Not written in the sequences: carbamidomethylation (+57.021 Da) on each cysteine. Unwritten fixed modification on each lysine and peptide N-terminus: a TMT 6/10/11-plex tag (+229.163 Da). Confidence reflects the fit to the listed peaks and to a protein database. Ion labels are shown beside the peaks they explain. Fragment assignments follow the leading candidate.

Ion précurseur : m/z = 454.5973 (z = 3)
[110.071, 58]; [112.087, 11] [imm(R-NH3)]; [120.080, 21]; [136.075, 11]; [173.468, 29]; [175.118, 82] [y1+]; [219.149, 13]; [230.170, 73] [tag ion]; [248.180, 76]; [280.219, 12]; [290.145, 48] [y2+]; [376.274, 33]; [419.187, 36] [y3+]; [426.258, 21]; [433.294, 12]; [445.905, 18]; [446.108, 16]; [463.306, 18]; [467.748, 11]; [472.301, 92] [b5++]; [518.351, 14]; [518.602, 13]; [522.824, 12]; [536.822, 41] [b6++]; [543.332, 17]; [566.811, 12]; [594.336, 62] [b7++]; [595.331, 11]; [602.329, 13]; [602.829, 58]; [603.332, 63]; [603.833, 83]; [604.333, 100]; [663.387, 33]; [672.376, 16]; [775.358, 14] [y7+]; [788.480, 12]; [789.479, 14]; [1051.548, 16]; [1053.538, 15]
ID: KAGLDEDR (high, 95%)
Theoretical neutral mass: 1360.7716 Da; Explained intensity: 35%; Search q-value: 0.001; From protein: Putative U4/U6 small nuclear ribonucleoprotein (CTHT_0002950, G0RZH2); Protein positions: 153-160

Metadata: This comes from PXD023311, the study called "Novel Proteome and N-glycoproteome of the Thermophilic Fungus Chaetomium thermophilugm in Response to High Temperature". Material from Thermochaetoides thermophila was analysed. Proteins were subjected to digestion with trypsin. Instrument used: Q Exactive Plus. Fragmentation used: HCD.